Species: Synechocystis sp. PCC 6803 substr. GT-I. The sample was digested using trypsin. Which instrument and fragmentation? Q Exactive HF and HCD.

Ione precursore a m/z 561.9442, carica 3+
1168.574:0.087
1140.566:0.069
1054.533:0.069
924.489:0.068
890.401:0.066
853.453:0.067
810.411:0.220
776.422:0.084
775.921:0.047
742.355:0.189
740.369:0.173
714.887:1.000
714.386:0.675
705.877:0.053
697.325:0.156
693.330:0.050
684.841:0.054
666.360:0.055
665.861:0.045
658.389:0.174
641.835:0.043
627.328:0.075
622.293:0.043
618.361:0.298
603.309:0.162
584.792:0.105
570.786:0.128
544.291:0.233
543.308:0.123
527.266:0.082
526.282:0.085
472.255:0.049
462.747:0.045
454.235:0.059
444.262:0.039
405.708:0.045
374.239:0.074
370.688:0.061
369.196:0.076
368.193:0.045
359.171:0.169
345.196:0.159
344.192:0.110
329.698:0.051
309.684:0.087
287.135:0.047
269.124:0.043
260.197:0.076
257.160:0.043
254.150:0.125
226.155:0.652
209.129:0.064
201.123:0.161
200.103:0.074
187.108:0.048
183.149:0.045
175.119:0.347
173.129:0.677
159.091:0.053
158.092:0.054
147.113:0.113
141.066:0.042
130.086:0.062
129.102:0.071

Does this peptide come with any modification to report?
Modifications to report: none.

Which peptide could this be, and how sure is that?
1. SLDDLSEALHGEIER - 99%

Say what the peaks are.
158.092 [y1-NH3] | 173.129 [a2] | 175.119 [y1] | 201.123 [b2] | 209.129 [y3^2] | 287.135 [y2-NH3] | 370.688 [y6^2] | 454.235 [y8-NH3^2] | 462.747 [y8^2] | 527.266 [y9^2] | 570.786 [y10^2] | 603.309 [y5] | 627.328 [y11^2] | 684.841 [y12^2] | 740.369 [y6] | 742.355 [y13^2] | 853.453 [y7] | 924.489 [y8] | 1140.566 [y10]